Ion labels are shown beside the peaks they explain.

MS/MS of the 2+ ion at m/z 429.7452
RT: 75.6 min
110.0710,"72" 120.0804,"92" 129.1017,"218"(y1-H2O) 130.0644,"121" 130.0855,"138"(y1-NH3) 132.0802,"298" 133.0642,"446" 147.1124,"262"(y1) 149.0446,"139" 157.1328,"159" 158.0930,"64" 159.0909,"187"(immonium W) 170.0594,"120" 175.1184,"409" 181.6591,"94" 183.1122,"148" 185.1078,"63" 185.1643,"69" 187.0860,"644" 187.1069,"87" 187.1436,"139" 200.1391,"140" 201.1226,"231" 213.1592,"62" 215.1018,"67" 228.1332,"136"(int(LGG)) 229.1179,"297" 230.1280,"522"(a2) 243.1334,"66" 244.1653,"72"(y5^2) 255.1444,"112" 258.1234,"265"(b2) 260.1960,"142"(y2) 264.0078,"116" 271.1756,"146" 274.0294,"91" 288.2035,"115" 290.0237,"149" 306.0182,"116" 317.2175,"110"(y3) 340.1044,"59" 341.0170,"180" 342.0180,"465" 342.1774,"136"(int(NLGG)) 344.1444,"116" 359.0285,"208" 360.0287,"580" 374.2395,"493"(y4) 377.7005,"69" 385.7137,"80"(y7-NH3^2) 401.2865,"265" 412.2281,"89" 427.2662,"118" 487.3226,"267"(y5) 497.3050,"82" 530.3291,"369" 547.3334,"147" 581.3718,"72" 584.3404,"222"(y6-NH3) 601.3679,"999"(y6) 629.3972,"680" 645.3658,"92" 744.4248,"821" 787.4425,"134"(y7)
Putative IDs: {"AWNLGGLK": "confident, 99%"}
Modifications: none; Precursor error: -0.1 ppm; Share of listed intensity explained: 32%; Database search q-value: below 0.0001; Protein match: Putative cystathionine beta-lyase (Rv2294, P9WQ83); Position in protein: 238-245

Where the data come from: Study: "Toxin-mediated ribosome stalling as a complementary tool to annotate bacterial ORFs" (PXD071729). The sample was taken from Mycobacterium tuberculosis H37Rv. Protein cleavage by trypsin. Acquisition instrument: Orbitrap Eclipse.